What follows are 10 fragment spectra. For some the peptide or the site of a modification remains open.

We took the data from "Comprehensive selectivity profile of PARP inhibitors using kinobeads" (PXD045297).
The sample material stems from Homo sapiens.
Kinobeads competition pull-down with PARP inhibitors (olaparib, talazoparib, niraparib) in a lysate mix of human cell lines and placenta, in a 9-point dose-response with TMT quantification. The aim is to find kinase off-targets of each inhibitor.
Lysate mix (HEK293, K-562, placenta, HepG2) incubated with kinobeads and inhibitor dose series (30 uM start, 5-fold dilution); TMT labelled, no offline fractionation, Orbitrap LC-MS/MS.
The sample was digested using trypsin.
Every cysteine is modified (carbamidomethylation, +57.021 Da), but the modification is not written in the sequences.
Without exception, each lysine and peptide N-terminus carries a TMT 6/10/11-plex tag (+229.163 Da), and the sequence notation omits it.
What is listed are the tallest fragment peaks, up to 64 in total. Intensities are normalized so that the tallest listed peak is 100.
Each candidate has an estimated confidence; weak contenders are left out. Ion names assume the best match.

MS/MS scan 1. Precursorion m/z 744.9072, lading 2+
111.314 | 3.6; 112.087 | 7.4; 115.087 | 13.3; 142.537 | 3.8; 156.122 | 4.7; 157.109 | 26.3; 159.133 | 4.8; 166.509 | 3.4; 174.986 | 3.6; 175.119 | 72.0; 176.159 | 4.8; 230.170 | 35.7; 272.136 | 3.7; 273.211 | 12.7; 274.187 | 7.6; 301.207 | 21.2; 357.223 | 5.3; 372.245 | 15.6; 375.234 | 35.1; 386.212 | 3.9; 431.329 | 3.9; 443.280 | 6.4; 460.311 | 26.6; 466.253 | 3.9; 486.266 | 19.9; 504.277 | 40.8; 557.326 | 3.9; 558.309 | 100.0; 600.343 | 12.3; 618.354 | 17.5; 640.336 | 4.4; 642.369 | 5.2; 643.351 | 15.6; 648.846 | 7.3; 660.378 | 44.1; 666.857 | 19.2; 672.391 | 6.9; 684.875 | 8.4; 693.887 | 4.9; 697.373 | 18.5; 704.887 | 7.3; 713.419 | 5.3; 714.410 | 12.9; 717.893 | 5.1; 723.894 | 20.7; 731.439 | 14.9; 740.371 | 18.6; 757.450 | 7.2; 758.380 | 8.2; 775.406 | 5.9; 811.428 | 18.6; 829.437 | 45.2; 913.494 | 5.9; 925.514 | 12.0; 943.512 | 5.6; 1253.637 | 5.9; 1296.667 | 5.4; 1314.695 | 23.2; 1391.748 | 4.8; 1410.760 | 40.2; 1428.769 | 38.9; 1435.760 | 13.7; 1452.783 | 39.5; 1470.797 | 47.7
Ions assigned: {"175.119": "y1", "274.187": "y2", "375.234": "y3", "504.277": "y4", "660.378": "y5", "775.406": "y6", "466.253": "y7²⁺", "301.207": "b1", "372.245": "b2", "443.280": "b3", "558.309": "b4", "714.410": "b5", "829.437": "b6", "1314.695": "b10", "157.109": "y1-H2O", "357.223": "y3-H2O", "486.266": "y4-H2O", "642.369": "y5-H2O", "643.351": "y5-NH3", "758.380": "y6-NH3", "913.494": "y7-H2O", "811.428": "b6-H2O", "648.846": "b10-H2O²⁺", "273.211": "a1", "272.136": "int. DR", "112.087": "R-NH3 immonium", "230.170": "whole tag"}
Rank 1: AAADRDRETVR, confident
Monoisotopic mass: 1487.8007 Da
From protein: Atypical kinase COQ8A, mitochondrial (COQ8A, Q8NI60)
Organism: Homo sapiens
Observed mass: 1487.800 Da
Stretches of unproven order: none

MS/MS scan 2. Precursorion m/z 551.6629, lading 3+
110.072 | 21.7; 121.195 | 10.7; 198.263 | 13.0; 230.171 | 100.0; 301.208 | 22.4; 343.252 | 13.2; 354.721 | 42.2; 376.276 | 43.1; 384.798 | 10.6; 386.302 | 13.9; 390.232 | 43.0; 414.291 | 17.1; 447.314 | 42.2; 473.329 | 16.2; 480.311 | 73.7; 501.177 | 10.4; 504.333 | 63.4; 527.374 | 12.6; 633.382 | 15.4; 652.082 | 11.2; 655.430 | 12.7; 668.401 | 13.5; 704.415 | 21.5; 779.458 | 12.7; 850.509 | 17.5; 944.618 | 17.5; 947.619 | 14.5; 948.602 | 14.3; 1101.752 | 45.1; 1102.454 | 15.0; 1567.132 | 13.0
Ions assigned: {"376.276": "y1", "447.314": "y2", "504.333": "y3", "633.382": "y4", "704.415": "y5", "343.252": "b1", "480.311": "b2", "354.721": "b4²⁺", "779.458": "b5", "390.232": "b5²⁺", "850.509": "b6", "110.072": "H immonium", "230.171": "whole tag"}
Rank 1: LHVEAAVAEGAK, confident
Monoisotopic mass: 1651.9663 Da
From protein: Serine/threonine-protein kinase N3 (PKN3, Q6P5Z2)
Organism: Homo sapiens
Observed mass: 1651.967 Da
Stretches of unproven order: V3-E4

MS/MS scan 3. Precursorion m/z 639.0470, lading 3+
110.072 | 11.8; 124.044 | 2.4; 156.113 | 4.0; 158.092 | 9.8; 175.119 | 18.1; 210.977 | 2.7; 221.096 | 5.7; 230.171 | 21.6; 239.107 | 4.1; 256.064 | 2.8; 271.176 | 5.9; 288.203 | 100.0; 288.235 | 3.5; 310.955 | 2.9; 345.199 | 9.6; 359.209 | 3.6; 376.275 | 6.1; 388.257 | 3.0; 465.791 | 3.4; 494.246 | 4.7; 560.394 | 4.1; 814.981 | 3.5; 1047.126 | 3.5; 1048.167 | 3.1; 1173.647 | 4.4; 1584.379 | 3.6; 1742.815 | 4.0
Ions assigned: {"175.119": "y1", "288.203": "y2", "345.199": "b1", "465.791": "b4²⁺", "1173.647": "b6", "158.092": "y1-NH3", "271.176": "y2-NH3", "230.171": "whole tag"}
Rank 1: DIKDENILIDLR, probable
Monoisotopic mass: 1914.1192 Da
From protein: Serine/threonine-protein kinase pim-2 (PIM2, Q9P1W9)
Organism: Homo sapiens
Observed mass: 1914.119 Da
Stretches of unproven order: I2-D4, E5-N6, I7-D10

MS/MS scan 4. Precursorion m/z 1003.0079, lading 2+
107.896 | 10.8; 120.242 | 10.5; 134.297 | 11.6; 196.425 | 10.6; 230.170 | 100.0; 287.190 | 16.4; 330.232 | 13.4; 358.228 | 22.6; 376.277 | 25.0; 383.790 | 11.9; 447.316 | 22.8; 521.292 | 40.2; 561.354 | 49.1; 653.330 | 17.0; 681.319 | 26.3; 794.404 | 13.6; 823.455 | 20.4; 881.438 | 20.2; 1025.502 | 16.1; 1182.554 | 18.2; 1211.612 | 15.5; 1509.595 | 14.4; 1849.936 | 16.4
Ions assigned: {"376.277": "y1", "447.316": "y2", "561.354": "y3", "823.455": "y5", "1025.502": "y7", "1211.612": "y9", "287.190": "b1", "358.228": "b2", "521.292": "b3", "681.319": "b4", "794.404": "b5", "881.438": "b6", "1182.554": "b9", "330.232": "a2", "653.330": "a4", "230.170": "whole tag"}
Rank 1: GAYCLSVSDFDNAK, confident
Monoisotopic mass: 2004.0028 Da
From protein: Proto-oncogene tyrosine-protein kinase Src (SRC, P12931)
Organism: Homo sapiens
Observed mass: 2004.001 Da
Stretches of unproven order: S8-D9, F10-D11

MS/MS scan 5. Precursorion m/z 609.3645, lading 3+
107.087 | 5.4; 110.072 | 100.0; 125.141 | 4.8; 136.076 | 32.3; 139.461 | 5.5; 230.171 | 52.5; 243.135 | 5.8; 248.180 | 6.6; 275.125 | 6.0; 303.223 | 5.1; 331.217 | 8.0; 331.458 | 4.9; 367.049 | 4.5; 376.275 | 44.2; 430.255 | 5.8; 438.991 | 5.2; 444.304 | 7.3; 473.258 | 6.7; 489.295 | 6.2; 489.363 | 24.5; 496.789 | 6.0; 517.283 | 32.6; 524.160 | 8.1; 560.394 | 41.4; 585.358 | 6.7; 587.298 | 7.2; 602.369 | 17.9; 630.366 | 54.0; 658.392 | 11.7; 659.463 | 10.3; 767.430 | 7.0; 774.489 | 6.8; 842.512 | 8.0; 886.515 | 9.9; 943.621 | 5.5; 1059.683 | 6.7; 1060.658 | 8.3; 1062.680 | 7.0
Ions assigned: {"376.275": "y1", "489.363": "y2", "560.394": "y3", "659.463": "y4", "430.255": "b2", "517.283": "b3", "630.366": "b4", "767.430": "b5", "489.295": "a3", "602.369": "a4", "243.135": "int. LE", "110.072": "H immonium", "230.171": "whole tag"}
Rank 1: AESIHTGLEVAIK, confident
Monoisotopic mass: 1825.0715 Da
From protein: Serine/threonine-protein kinase PLK4 (PLK4, O00444)
Organism: Homo sapiens
Observed mass: 1825.072 Da
Stretches of unproven order: A1-E2, T6-E9

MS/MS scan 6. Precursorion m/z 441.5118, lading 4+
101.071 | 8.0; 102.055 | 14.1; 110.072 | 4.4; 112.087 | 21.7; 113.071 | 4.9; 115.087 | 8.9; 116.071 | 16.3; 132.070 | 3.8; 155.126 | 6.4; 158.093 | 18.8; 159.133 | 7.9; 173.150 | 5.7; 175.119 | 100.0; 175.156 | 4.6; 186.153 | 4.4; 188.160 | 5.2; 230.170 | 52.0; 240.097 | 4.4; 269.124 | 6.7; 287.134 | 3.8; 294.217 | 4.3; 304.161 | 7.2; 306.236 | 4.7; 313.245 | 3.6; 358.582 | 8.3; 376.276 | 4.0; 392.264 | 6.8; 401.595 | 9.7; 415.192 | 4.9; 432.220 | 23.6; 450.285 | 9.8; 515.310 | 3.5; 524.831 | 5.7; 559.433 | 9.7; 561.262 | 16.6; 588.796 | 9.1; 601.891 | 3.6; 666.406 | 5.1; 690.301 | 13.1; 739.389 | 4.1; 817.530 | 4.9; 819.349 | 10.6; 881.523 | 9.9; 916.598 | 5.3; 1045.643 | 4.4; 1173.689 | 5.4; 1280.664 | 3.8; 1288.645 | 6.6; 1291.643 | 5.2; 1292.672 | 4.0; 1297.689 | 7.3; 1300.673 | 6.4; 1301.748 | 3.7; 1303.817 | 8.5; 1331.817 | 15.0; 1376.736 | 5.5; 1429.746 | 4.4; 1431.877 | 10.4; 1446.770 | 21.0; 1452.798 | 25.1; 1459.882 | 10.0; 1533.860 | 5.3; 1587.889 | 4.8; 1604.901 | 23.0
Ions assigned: {"175.119": "y1", "304.161": "y2", "432.220": "y3", "561.262": "y4", "690.301": "y5", "819.349": "y6", "294.217": "b1²⁺", "358.582": "b3³⁺", "601.891": "b4²⁺", "401.595": "b4³⁺", "1331.817": "b5", "666.406": "b5²⁺", "1459.882": "b6", "158.093": "y1-NH3", "287.134": "y2-NH3", "415.192": "y3-NH3", "559.433": "a1", "1303.817": "a5", "1431.877": "a6", "101.071": "Q immonium", "102.055": "E immonium", "112.087": "R-NH3 immonium", "230.170": "whole tag"}
Rank 1: KKEEEQER, confident
Monoisotopic mass: 1762.0193 Da
From protein: Inner centromere protein (INCENP, Q9NQS7)
Organism: Homo sapiens
Observed mass: 1762.018 Da
Stretches of unproven order: none

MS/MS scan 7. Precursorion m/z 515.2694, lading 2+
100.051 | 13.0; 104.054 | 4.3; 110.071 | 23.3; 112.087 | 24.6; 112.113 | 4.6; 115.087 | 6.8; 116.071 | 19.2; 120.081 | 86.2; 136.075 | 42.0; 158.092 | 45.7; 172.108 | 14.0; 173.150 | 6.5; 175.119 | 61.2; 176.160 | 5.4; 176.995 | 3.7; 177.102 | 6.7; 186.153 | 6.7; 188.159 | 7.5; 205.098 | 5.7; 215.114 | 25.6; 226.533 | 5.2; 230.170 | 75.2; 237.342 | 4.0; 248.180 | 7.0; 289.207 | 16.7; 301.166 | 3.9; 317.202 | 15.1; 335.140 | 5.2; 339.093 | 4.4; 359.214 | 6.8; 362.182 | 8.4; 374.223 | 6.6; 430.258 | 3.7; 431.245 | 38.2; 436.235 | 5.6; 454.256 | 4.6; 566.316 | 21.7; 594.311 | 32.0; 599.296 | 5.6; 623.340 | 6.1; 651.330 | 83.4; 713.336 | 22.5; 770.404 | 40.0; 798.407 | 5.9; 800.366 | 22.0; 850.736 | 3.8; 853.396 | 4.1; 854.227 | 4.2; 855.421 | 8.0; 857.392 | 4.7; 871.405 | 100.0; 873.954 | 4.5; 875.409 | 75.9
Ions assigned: {"175.119": "y1", "436.235": "y4", "599.296": "y5", "713.336": "y7", "317.202": "b1", "374.223": "b2", "431.245": "b3", "594.311": "b4", "651.330": "b5", "798.407": "b6", "855.421": "b7", "158.092": "y1-NH3", "215.114": "y2-NH3", "362.182": "y3-NH3", "289.207": "a1", "566.316": "a4", "623.340": "a5", "770.404": "a6", "177.102": "int. GF-CO", "205.098": "int. GF", "112.087": "R-NH3 immonium", "120.081": "F immonium", "136.075": "Y immonium", "230.170": "whole tag"}
Rank 1: SGGYGFGR, confident
Monoisotopic mass: 1028.5242 Da
From protein: Keratin, type II cytoskeletal 71 (KRT71, Q3SY84)
Organism: Homo sapiens
Observed mass: 1028.524 Da
Stretches of unproven order: none

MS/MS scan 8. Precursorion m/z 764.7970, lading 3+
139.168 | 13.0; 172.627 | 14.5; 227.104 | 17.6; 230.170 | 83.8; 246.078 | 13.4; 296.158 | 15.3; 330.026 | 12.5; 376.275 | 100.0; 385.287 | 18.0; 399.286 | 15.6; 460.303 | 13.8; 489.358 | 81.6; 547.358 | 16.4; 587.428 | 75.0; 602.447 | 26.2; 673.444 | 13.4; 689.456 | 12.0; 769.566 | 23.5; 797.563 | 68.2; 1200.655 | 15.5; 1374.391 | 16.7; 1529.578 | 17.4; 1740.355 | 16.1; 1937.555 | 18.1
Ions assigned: {"376.275": "y1", "489.358": "y2", "602.447": "y3", "1200.655": "y8", "587.428": "b1", "797.563": "b3", "399.286": "b3²⁺", "769.566": "a3", "227.104": "int. PE", "296.158": "int. PPT", "230.170": "whole tag"}
Rank 1: KPLPPTPEEDQILK, probable
Monoisotopic mass: 2291.3709 Da
From protein: Tyrosine-protein kinase BTK (BTK, Q06187)
Organism: Homo sapiens
Observed mass: 2291.369 Da
Stretches of unproven order: P2-L3, P4-T6, P7-Q11

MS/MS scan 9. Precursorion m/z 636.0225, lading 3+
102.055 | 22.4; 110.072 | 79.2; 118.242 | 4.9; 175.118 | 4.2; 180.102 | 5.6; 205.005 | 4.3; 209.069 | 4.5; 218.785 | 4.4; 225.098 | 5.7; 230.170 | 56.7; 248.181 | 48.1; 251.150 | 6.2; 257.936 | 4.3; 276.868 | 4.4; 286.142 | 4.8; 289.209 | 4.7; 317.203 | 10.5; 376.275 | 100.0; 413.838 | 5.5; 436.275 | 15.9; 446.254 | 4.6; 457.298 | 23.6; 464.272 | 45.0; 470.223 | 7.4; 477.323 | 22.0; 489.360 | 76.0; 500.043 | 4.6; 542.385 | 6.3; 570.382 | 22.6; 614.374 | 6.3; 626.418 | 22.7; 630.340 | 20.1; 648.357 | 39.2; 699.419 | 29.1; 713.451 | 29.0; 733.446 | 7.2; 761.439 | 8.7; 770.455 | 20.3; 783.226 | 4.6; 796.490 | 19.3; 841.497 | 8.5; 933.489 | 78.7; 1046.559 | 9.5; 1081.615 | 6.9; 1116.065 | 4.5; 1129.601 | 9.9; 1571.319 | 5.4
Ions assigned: {"376.275": "y1", "489.360": "y2", "626.418": "y3", "713.451": "y4", "317.203": "b1", "464.272": "b2", "648.357": "b4", "761.439": "b5", "933.489": "b7", "796.490": "y5-CH4SO", "1081.615": "y8-CH4SO", "289.209": "a1", "436.275": "a2", "733.446": "a5", "225.098": "int. SH", "251.150": "int. HL", "286.142": "int. LGD", "470.223": "int. PSLGD", "110.072": "H immonium", "230.170": "whole tag"}
Rank 1: SFPSLGDLM(ox)SHLK, confident
Monoisotopic mass: 1905.0436 Da
From protein: Tyrosine-protein kinase JAK1 (JAK1, P23458)
Organism: Homo sapiens
Observed mass: 1905.046 Da
Stretches of unproven order: P3-S4, G6-D7, L8-M9

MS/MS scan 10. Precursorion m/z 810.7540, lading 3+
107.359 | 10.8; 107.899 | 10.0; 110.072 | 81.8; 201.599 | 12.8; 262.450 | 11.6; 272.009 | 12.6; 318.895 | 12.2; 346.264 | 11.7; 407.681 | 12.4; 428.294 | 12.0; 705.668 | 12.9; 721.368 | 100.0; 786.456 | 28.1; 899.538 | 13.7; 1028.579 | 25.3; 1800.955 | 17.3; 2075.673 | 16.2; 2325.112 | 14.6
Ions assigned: {"721.368": "y6", "786.456": "b5", "899.538": "b6", "1028.579": "b7", "110.072": "H immonium"}
Rank 1: SEIQVLEHLNTTDPNSTFR, possible
Observed mass: 2429.240 Da